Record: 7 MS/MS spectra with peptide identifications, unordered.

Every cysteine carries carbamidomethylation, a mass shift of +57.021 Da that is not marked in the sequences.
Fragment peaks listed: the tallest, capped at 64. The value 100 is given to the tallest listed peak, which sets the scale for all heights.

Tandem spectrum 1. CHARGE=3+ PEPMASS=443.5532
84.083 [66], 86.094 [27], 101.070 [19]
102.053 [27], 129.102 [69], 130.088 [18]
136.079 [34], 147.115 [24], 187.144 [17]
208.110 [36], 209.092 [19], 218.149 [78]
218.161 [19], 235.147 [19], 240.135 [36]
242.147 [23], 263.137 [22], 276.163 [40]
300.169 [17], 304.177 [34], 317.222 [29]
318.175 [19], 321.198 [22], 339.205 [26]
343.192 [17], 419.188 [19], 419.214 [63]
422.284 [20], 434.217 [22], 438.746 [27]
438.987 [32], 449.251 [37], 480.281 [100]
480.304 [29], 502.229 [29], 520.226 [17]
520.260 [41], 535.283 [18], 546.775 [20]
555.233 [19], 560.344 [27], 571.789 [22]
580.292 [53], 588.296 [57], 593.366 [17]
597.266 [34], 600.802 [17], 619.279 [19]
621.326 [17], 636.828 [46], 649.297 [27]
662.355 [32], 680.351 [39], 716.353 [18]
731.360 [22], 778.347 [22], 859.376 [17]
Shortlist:
#1 RFDTEEEFKK - 99%
Explained intensity: 28% | From protein: Arginine--tRNA ligase, cytoplasmic (RARS1, P54136)
Assigned peaks:
84.083 [66] = imm K-NH3, 86.094 [27] = ?, 101.070 [19] = ?
102.053 [27] = ?, 129.102 [69] = y1-H2O, 130.088 [18] = y1-NH3
136.079 [34] = ?, 147.115 [24] = y1, 187.144 [17] = ?
208.110 [36] = ?, 209.092 [19] = ?, 218.149 [78] = ?
218.161 [19] = ?, 235.147 [19] = ?, 240.135 [36] = ?
242.147 [23] = ?, 263.137 [22] = ?, 276.163 [40] = y4^2+
300.169 [17] = ?, 304.177 [34] = b2, 317.222 [29] = ?
318.175 [19] = ?, 321.198 [22] = ?, 339.205 [26] = ?
343.192 [17] = ?, 419.188 [19] = ?, 419.214 [63] = b3
422.284 [20] = y3, 434.217 [22] = ?, 438.746 [27] = ?
438.987 [32] = ?, 449.251 [37] = ?, 480.281 [100] = ?
480.304 [29] = ?, 502.229 [29] = ?, 520.226 [17] = ?
520.260 [41] = b4, 535.283 [18] = ?, 546.775 [20] = ?
555.233 [19] = ?, 560.344 [27] = ?, 571.789 [22] = ?
580.292 [53] = ?, 588.296 [57] = ?, 593.366 [17] = ?
597.266 [34] = ?, 600.802 [17] = ?, 619.279 [19] = ?
621.326 [17] = ?, 636.828 [46] = ?, 649.297 [27] = b5
662.355 [32] = y5-H2O, 680.351 [39] = y5, 716.353 [18] = ?
731.360 [22] = ?, 778.347 [22] = b6, 859.376 [17] = ?

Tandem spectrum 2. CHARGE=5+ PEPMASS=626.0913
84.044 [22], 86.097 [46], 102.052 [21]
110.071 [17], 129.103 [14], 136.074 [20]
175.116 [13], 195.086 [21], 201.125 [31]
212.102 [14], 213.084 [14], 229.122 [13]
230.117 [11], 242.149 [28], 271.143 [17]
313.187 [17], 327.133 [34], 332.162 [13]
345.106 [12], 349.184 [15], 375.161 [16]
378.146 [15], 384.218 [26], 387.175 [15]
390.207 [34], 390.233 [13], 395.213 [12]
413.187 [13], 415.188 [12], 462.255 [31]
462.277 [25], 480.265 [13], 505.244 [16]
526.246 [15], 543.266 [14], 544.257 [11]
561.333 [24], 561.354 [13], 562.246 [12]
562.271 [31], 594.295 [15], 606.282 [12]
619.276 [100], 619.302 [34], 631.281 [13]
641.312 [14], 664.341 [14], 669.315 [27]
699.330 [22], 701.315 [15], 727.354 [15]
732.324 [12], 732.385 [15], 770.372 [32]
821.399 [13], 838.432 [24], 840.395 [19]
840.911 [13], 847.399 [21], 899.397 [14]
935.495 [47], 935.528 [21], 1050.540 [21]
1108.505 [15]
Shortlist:
#1 LQAALDDEEAGGRPAMEPGNGSLDLGGDSAGR - 90%
Explained intensity: 28% | From protein: Heterogeneous nuclear ribonucleoprotein U (HNRNPU, Q00839)
Assigned peaks:
84.044 [22] = imm E-H2O, 86.097 [46] = imm L/I, 102.052 [21] = ?
110.071 [17] = ?, 129.103 [14] = ?, 136.074 [20] = ?
175.116 [13] = y1, 195.086 [21] = ?, 201.125 [31] = ?
212.102 [14] = ?, 213.084 [14] = ?, 229.122 [13] = ?
230.117 [11] = ?, 242.149 [28] = b2, 271.143 [17] = ?
313.187 [17] = b3, 327.133 [34] = ?, 332.162 [13] = ?
345.106 [12] = ?, 349.184 [15] = ?, 375.161 [16] = ?
378.146 [15] = ?, 384.218 [26] = b4, 387.175 [15] = ?
390.207 [34] = y4, 390.233 [13] = ?, 395.213 [12] = ?
413.187 [13] = ?, 415.188 [12] = y9-H2O^2+, 462.255 [31] = ?
462.277 [25] = ?, 480.265 [13] = ?, 505.244 [16] = y5
526.246 [15] = ?, 543.266 [14] = ?, 544.257 [11] = y6-H2O
561.333 [24] = ?, 561.354 [13] = ?, 562.246 [12] = ?
562.271 [31] = ?, 594.295 [15] = ?, 606.282 [12] = ?
619.276 [100] = y7, 619.302 [34] = ?, 631.281 [13] = ?
641.312 [14] = ?, 664.341 [14] = ?, 669.315 [27] = ?
699.330 [22] = ?, 701.315 [15] = ?, 727.354 [15] = b7
732.324 [12] = ?, 732.385 [15] = ?, 770.372 [32] = ?
821.399 [13] = ?, 838.432 [24] = ?, 840.395 [19] = ?
840.911 [13] = ?, 847.399 [21] = y9, 899.397 [14] = ?
935.495 [47] = ?, 935.528 [21] = ?, 1050.540 [21] = ?
1108.505 [15] = ?

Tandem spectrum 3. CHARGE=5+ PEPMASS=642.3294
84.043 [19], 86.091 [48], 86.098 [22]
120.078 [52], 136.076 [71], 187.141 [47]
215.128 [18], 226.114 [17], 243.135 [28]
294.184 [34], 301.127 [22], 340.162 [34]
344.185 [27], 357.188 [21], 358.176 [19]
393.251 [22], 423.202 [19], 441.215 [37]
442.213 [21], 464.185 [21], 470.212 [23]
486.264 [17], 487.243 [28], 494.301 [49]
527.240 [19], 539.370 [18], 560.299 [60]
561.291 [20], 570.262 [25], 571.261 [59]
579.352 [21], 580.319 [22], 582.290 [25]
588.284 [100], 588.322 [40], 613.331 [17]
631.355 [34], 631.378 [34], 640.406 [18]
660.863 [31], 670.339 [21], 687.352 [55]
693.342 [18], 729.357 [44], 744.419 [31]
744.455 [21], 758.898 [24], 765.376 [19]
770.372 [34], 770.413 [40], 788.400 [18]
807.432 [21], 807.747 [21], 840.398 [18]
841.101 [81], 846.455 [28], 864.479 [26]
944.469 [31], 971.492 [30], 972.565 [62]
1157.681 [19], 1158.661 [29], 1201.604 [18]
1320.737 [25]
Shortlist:
#1 TPAGNFVTLEEGKGDLEEYGQDLLHTVFK - 90%
Explained intensity: 48% | From protein: Nicotinamide phosphoribosyltransferase (NAMPT, P43490)
Assigned peaks:
84.043 [19] = ?, 86.091 [48] = ?, 86.098 [22] = imm L/I
120.078 [52] = ?, 136.076 [71] = imm Y, 187.141 [47] = ?
215.128 [18] = ?, 226.114 [17] = ?, 243.135 [28] = internal LE
294.184 [34] = y2, 301.127 [22] = ?, 340.162 [34] = internal PAGN
344.185 [27] = internal TLE, 357.188 [21] = ?, 358.176 [19] = internal GKGD
393.251 [22] = y3, 423.202 [19] = b5-H2O, 441.215 [37] = b5
442.213 [21] = ?, 464.185 [21] = internal YGQD, 470.212 [23] = ?
486.264 [17] = ?, 487.243 [28] = ?, 494.301 [49] = y4
527.240 [19] = ?, 539.370 [18] = ?, 560.299 [60] = ?
561.291 [20] = ?, 570.262 [25] = b6-H2O, 571.261 [59] = b6-NH3
579.352 [21] = ?, 580.319 [22] = ?, 582.290 [25] = ?
588.284 [100] = b6, 588.322 [40] = ?, 613.331 [17] = ?
631.355 [34] = y5, 631.378 [34] = ?, 640.406 [18] = ?
660.863 [31] = y11^2+, 670.339 [21] = b7-NH3, 687.352 [55] = b7
693.342 [18] = ?, 729.357 [44] = ?, 744.419 [31] = ?
744.455 [21] = y6, 758.898 [24] = ?, 765.376 [19] = ?
770.372 [34] = ?, 770.413 [40] = ?, 788.400 [18] = b8
807.432 [21] = ?, 807.747 [21] = ?, 840.398 [18] = ?
841.101 [81] = y22^3+, 846.455 [28] = y14^2+, 864.479 [26] = ?
944.469 [31] = b18^2+, 971.492 [30] = ?, 972.565 [62] = y8
1157.681 [19] = ?, 1158.661 [29] = ?, 1201.604 [18] = y21-H2O^2+
1320.737 [25] = ?

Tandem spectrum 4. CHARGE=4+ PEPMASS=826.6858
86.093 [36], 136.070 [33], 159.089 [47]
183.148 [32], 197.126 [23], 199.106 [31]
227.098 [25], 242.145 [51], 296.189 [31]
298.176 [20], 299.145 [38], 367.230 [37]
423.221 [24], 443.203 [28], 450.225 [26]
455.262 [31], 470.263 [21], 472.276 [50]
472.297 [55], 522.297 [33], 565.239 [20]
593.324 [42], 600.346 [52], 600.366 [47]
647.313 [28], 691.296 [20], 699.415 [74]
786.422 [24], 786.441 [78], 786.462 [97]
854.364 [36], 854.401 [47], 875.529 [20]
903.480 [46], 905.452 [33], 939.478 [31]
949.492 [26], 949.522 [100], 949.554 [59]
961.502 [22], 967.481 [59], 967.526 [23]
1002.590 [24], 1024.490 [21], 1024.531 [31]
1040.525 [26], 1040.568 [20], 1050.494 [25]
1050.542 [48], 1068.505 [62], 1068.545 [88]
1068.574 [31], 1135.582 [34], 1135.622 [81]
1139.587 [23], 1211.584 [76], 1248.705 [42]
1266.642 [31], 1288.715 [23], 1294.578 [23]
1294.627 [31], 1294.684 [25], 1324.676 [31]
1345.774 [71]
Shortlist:
#1 GRNDTFYLTPEPVVAPNSPIWYSVQPISR - 90%
Explained intensity: 28% | From protein: Transcriptional regulator QRICH1 (QRICH1, Q2TAL8)
Assigned peaks:
86.093 [36] = ?, 136.070 [33] = ?, 159.089 [47] = ?
183.148 [32] = ?, 197.126 [23] = ?, 199.106 [31] = ?
227.098 [25] = ?, 242.145 [51] = ?, 296.189 [31] = ?
298.176 [20] = internal SPI, 299.145 [38] = ?, 367.230 [37] = ?
423.221 [24] = internal PEPV, 443.203 [28] = b4, 450.225 [26] = ?
455.262 [31] = y4-NH3, 470.263 [21] = ?, 472.276 [50] = ?
472.297 [55] = y4, 522.297 [33] = ?, 565.239 [20] = ?
593.324 [42] = ?, 600.346 [52] = y5, 600.366 [47] = ?
647.313 [28] = ?, 691.296 [20] = ?, 699.415 [74] = y6
786.422 [24] = ?, 786.441 [78] = y7, 786.462 [97] = ?
854.364 [36] = b7, 854.401 [47] = ?, 875.529 [20] = ?
903.480 [46] = ?, 905.452 [33] = ?, 939.478 [31] = ?
949.492 [26] = ?, 949.522 [100] = y8, 949.554 [59] = ?
961.502 [22] = ?, 967.481 [59] = b8, 967.526 [23] = ?
1002.590 [24] = ?, 1024.490 [21] = ?, 1024.531 [31] = ?
1040.525 [26] = ?, 1040.568 [20] = ?, 1050.494 [25] = b9-H2O
1050.542 [48] = ?, 1068.505 [62] = b9, 1068.545 [88] = ?
1068.574 [31] = ?, 1135.582 [34] = y9, 1135.622 [81] = ?
1139.587 [23] = ?, 1211.584 [76] = ?, 1248.705 [42] = ?
1266.642 [31] = ?, 1288.715 [23] = ?, 1294.578 [23] = ?
1294.627 [31] = b11, 1294.684 [25] = ?, 1324.676 [31] = ?
1345.774 [71] = ?

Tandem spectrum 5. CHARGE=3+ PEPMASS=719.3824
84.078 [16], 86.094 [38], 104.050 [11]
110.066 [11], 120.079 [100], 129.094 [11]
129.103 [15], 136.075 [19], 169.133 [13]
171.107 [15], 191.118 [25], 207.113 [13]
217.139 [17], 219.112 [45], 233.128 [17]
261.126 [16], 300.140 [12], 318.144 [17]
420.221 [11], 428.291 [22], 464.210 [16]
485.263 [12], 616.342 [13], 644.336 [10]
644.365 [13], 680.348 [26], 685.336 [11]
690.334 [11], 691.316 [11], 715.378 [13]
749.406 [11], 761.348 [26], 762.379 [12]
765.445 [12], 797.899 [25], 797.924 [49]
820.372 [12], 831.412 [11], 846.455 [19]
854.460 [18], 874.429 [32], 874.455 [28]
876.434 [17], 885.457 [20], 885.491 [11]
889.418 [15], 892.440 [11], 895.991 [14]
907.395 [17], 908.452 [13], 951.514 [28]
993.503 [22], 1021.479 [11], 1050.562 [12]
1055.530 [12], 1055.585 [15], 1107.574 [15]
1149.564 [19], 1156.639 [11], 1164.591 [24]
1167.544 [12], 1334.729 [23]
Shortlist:
#1 FAFPVPYGLGGVADAEHPALK - 90%
Explained intensity: 39% | From protein: Transcription factor SOX-21 (SOX21, Q9Y651)
Assigned peaks:
84.078 [16] = ?, 86.094 [38] = imm L/I, 104.050 [11] = ?
110.066 [11] = ?, 120.079 [100] = imm F, 129.094 [11] = ?
129.103 [15] = y1-H2O, 136.075 [19] = imm Y, 169.133 [13] = ?
171.107 [15] = ?, 191.118 [25] = a2, 207.113 [13] = ?
217.139 [17] = ?, 219.112 [45] = b2, 233.128 [17] = ?
261.126 [16] = ?, 300.140 [12] = ?, 318.144 [17] = ?
420.221 [11] = ?, 428.291 [22] = y4, 464.210 [16] = ?
485.263 [12] = ?, 616.342 [13] = ?, 644.336 [10] = ?
644.365 [13] = ?, 680.348 [26] = ?, 685.336 [11] = ?
690.334 [11] = ?, 691.316 [11] = ?, 715.378 [13] = ?
749.406 [11] = y15^2+, 761.348 [26] = ?, 762.379 [12] = ?
765.445 [12] = y7, 797.899 [25] = ?, 797.924 [49] = y16^2+
820.372 [12] = ?, 831.412 [11] = ?, 846.455 [19] = ?
854.460 [18] = ?, 874.429 [32] = ?, 874.455 [28] = ?
876.434 [17] = ?, 885.457 [20] = ?, 885.491 [11] = ?
889.418 [15] = ?, 892.440 [11] = ?, 895.991 [14] = y18^2+
907.395 [17] = ?, 908.452 [13] = ?, 951.514 [28] = y9
993.503 [22] = ?, 1021.479 [11] = ?, 1050.562 [12] = y10
1055.530 [12] = ?, 1055.585 [15] = ?, 1107.574 [15] = y11
1149.564 [19] = ?, 1156.639 [11] = ?, 1164.591 [24] = y12
1167.544 [12] = ?, 1334.729 [23] = y14

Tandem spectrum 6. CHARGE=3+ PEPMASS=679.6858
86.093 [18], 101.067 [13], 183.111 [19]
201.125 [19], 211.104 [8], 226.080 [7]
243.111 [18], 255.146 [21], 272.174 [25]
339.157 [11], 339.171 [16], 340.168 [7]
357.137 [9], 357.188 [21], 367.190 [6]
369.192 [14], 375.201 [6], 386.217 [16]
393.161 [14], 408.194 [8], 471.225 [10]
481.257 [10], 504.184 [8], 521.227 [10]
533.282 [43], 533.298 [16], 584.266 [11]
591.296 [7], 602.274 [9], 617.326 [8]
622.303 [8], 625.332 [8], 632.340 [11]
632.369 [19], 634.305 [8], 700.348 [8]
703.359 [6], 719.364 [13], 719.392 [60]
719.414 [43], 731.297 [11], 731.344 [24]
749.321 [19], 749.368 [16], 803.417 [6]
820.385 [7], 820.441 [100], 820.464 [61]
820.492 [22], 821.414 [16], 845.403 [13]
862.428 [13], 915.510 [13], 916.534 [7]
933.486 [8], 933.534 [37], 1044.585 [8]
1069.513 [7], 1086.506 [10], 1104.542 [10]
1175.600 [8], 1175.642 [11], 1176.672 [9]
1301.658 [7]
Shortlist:
#1 EVQMNFLNQLTSVFNPR - 99%
Explained intensity: 49% | From protein: E3 ubiquitin-protein ligase UBR4 (UBR4, Q5T4S7)
Assigned peaks:
86.093 [18] = ?, 101.067 [13] = ?, 183.111 [19] = ?
201.125 [19] = a2, 211.104 [8] = b2-H2O, 226.080 [7] = ?
243.111 [18] = internal NQ, 255.146 [21] = y2-NH3, 272.174 [25] = y2
339.157 [11] = ?, 339.171 [16] = b3-H2O, 340.168 [7] = ?
357.137 [9] = ?, 357.188 [21] = ?, 367.190 [6] = ?
369.192 [14] = y3-NH3, 375.201 [6] = ?, 386.217 [16] = y3
393.161 [14] = internal MNF, 408.194 [8] = ?, 471.225 [10] = ?
481.257 [10] = ?, 504.184 [8] = ?, 521.227 [10] = ?
533.282 [43] = y4, 533.298 [16] = ?, 584.266 [11] = ?
591.296 [7] = ?, 602.274 [9] = b5, 617.326 [8] = ?
622.303 [8] = ?, 625.332 [8] = ?, 632.340 [11] = y5
632.369 [19] = ?, 634.305 [8] = ?, 700.348 [8] = ?
703.359 [6] = ?, 719.364 [13] = ?, 719.392 [60] = y6
719.414 [43] = ?, 731.297 [11] = ?, 731.344 [24] = ?
749.321 [19] = b6, 749.368 [16] = ?, 803.417 [6] = y7-NH3
820.385 [7] = ?, 820.441 [100] = y7, 820.464 [61] = ?
820.492 [22] = ?, 821.414 [16] = ?, 845.403 [13] = b7-NH3
862.428 [13] = b7, 915.510 [13] = y8-H2O, 916.534 [7] = ?
933.486 [8] = ?, 933.534 [37] = y8, 1044.585 [8] = ?
1069.513 [7] = ?, 1086.506 [10] = b9-H2O, 1104.542 [10] = b9
1175.600 [8] = y10, 1175.642 [11] = ?, 1176.672 [9] = ?
1301.658 [7] = ?

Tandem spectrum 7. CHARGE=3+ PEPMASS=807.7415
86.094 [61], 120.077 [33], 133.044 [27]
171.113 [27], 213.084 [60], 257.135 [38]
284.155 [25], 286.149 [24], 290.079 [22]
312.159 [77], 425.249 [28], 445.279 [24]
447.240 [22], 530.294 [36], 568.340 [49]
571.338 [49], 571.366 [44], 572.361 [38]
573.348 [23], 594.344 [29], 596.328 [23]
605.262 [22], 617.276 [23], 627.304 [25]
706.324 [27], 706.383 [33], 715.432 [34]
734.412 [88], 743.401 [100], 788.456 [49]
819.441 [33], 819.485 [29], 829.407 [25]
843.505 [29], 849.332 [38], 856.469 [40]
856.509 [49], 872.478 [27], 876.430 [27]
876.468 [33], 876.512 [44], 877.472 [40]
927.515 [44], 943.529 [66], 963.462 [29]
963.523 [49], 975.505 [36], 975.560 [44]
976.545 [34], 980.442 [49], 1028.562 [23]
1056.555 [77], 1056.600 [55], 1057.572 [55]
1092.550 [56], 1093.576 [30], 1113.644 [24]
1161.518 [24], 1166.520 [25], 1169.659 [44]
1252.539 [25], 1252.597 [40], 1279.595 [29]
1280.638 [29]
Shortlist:
#1 MTLLHFLAELCENDYPDVLK - 90%
Explained intensity: 26% | From protein: Protein diaphanous homolog 1 (DIAPH1, O60610)
Assigned peaks:
86.094 [61] = imm L/I, 120.077 [33] = ?, 133.044 [27] = imm C(cam)
171.113 [27] = ?, 213.084 [60] = ?, 257.135 [38] = ?
284.155 [25] = ?, 286.149 [24] = ?, 290.079 [22] = ?
312.159 [77] = ?, 425.249 [28] = ?, 445.279 [24] = ?
447.240 [22] = ?, 530.294 [36] = ?, 568.340 [49] = ?
571.338 [49] = y5, 571.366 [44] = ?, 572.361 [38] = ?
573.348 [23] = ?, 594.344 [29] = ?, 596.328 [23] = b5
605.262 [22] = ?, 617.276 [23] = ?, 627.304 [25] = ?
706.324 [27] = ?, 706.383 [33] = ?, 715.432 [34] = ?
734.412 [88] = y6, 743.401 [100] = b6, 788.456 [49] = ?
819.441 [33] = ?, 819.485 [29] = ?, 829.407 [25] = ?
843.505 [29] = ?, 849.332 [38] = ?, 856.469 [40] = b7
856.509 [49] = ?, 872.478 [27] = ?, 876.430 [27] = ?
876.468 [33] = ?, 876.512 [44] = ?, 877.472 [40] = ?
927.515 [44] = b8, 943.529 [66] = ?, 963.462 [29] = y8
963.523 [49] = ?, 975.505 [36] = ?, 975.560 [44] = ?
976.545 [34] = ?, 980.442 [49] = ?, 1028.562 [23] = a9
1056.555 [77] = b9, 1056.600 [55] = ?, 1057.572 [55] = ?
1092.550 [56] = ?, 1093.576 [30] = ?, 1113.644 [24] = ?
1161.518 [24] = ?, 1166.520 [25] = ?, 1169.659 [44] = b10
1252.539 [25] = y10, 1252.597 [40] = ?, 1279.595 [29] = ?
1280.638 [29] = ?

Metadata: In terms of species, the sample is from Homo sapiens. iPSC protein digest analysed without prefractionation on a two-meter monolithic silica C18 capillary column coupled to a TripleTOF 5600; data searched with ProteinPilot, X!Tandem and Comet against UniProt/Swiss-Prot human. The protease here was trypsin. Analysis was carried out on TripleTOF 5600.